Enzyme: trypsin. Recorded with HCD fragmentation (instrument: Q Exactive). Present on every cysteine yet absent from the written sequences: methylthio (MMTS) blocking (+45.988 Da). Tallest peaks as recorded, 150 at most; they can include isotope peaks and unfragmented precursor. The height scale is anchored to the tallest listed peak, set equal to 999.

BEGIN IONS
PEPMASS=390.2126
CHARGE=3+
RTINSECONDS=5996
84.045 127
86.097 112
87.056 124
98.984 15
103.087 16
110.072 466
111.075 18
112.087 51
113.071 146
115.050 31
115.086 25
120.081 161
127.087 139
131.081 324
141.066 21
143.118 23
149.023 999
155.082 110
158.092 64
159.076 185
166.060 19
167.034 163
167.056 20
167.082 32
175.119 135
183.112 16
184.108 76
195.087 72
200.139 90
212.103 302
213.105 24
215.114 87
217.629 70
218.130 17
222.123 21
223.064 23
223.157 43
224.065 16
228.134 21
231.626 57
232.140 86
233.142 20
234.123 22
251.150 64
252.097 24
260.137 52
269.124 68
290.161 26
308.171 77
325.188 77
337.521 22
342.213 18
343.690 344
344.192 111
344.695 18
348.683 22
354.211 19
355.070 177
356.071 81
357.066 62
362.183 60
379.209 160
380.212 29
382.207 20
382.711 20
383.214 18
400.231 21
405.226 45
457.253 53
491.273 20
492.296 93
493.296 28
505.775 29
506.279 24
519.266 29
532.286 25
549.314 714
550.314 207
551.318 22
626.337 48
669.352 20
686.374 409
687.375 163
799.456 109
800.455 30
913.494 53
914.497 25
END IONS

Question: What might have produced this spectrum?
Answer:
#1 TGPNLHGLFGR (confidence 99%)

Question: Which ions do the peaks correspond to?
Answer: [(86.097, "L/I immonium"), (87.056, "N immonium"), (110.072, "H immonium"), (111.075, "H immonium 13C"), (112.087, "R-NH3 immonium"), (120.081, "F immonium"), (127.087, "internal GP-CO"), (131.081, "a2"), (141.066, "b2-H2O"), (155.082, "internal GP"), (158.092, "y1-NH3"), (159.076, "b2"), (175.119, "y1"), (184.108, "internal PN-CO"), (195.087, "internal HG"), (212.103, "internal PN"), (213.105, "internal PN 13C"), (215.114, "y2-NH3"), (223.157, "internal LH-CO"), (228.134, "a3"), (232.140, "y2"), (233.142, "y2 13C"), (251.150, "internal LH"), (269.124, "internal GPN"), (308.171, "internal LHG"), (325.188, "internal PNL"), (337.521, "y9^3"), (343.690, "y6^2"), (344.192, "y6^2 13C"), (344.695, "y6^2 13C2"), (362.183, "y3-NH3"), (379.209, "y3"), (380.212, "y3 13C"), (382.207, "internal GPNL"), (400.231, "y7^2"), (457.253, "y8^2"), (492.296, "y4"), (493.296, "y4 13C"), (505.775, "y9^2"), (506.279, "y9^2 13C"), (519.266, "internal PNLHG"), (532.286, "y5-NH3"), (549.314, "y5"), (550.314, "y5 13C"), (551.318, "y5 13C2"), (686.374, "y6"), (687.375, "y6 13C"), (799.456, "y7"), (800.455, "y7 13C"), (913.494, "y8"), (914.497, "y8 13C")]